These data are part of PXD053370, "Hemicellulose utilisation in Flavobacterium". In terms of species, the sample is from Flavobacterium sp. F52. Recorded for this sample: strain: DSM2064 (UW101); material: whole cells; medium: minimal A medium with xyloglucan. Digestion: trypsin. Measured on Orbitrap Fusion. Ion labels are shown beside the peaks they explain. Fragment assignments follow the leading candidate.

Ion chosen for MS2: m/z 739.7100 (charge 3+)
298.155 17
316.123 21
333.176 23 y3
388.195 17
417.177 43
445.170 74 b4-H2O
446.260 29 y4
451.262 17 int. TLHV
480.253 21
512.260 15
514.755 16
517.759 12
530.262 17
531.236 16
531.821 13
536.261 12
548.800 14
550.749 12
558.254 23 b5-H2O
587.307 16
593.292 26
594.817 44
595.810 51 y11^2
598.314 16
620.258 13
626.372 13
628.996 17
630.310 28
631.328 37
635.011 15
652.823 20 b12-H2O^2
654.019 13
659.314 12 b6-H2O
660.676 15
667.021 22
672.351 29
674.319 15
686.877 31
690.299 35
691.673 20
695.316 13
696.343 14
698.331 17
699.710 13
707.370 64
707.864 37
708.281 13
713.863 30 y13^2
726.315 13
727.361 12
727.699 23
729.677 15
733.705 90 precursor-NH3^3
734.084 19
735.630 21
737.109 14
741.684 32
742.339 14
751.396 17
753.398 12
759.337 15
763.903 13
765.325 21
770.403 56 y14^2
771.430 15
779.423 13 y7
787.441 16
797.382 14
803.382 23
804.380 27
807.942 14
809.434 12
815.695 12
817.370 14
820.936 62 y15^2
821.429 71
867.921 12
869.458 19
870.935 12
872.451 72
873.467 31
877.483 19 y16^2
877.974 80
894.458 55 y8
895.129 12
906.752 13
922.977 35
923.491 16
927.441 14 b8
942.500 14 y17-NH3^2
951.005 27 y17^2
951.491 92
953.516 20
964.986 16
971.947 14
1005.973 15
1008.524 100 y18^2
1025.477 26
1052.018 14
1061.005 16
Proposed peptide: EADFITLHVPAQDGYIIGEK as its M+1 isotope
Reliability: 90%
Mods: none
Calculated mass: 2215.1161 Da
Precursor neutral mass: 2216.108 Da (M+1 peak)
Order not fixed by the main ion series: E1-A2, P10-Q12, G14-I16, G18-K20